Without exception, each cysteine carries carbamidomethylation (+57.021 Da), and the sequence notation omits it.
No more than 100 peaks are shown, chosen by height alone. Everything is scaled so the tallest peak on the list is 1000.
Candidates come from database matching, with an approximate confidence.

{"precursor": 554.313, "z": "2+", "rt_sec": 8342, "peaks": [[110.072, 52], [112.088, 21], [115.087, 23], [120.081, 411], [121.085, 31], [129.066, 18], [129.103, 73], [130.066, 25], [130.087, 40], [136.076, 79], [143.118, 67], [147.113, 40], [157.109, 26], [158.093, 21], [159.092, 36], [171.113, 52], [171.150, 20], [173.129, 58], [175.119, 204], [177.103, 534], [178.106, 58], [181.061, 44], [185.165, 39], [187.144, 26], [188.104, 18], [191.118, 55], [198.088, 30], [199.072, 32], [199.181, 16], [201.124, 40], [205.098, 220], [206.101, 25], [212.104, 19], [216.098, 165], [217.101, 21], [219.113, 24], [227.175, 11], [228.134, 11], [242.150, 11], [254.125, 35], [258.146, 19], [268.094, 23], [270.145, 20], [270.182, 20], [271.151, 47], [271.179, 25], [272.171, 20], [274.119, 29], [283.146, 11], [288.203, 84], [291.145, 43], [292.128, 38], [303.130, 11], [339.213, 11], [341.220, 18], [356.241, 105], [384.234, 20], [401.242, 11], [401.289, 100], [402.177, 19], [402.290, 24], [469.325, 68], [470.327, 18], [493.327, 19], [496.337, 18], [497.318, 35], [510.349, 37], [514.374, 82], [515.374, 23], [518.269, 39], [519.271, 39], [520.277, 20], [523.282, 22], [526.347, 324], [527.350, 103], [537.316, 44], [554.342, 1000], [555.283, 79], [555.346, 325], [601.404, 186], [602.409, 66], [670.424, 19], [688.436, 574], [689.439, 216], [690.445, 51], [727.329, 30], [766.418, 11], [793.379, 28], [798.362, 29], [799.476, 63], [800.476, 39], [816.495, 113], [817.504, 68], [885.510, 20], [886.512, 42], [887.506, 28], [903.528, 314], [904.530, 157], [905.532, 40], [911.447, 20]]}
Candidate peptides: {"GFSQSSLLIR": "confident, 99%"}
Modifications: none; Molecular formula: C49H82N14O15; Bonds covered: 8 of 9; Source protein: Zinc finger protein 623 (ZNF623, O75123); Protein positions: 243-252; Organism: Homo sapiens; Observed mass: 1106.611 Da; Residues the ladder does not order: G1-F2
Marked peaks: imm R-17 112.088; imm F 120.081; imm F isotope 121.085; y1-18 157.109; y1-17 158.093; int SL-28 173.129; y1 175.119; a2 177.103; a2 isotope 178.106; int SQ-28 188.104; int SQ-18 198.088; int LL-28 199.181; int SL 201.124; b2 205.098; b2 isotope 206.101; int SQ 216.098; int SQ isotope 217.101; int LL 227.175; y2-17 271.179; b3-18 274.119; y2 288.203; b3 292.128; int SQS 303.130; int SSLL 401.242; y3 401.289; b4-18 402.177; y3 isotope 402.290; y4 514.374; y4 isotope 515.374; y5 601.404; y5 isotope 602.409; y6-18 670.424; y6 688.436; y6 isotope 689.439; y6 2nd isotope 690.445; y7-17 799.476; y7-17 isotope 800.476; y7 816.495; y7 isotope 817.504; y8-18 885.510; y8 903.528; y8 isotope 904.530; y8 2nd isotope 905.532

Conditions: Taxonomy: Homo sapiens. Recorded for this sample: strain: HEK293T; material: cells; method: Q Exactive, data-dependent MS/MS. Proteins were cut into peptides with trypsin. Fragmentation by HCD.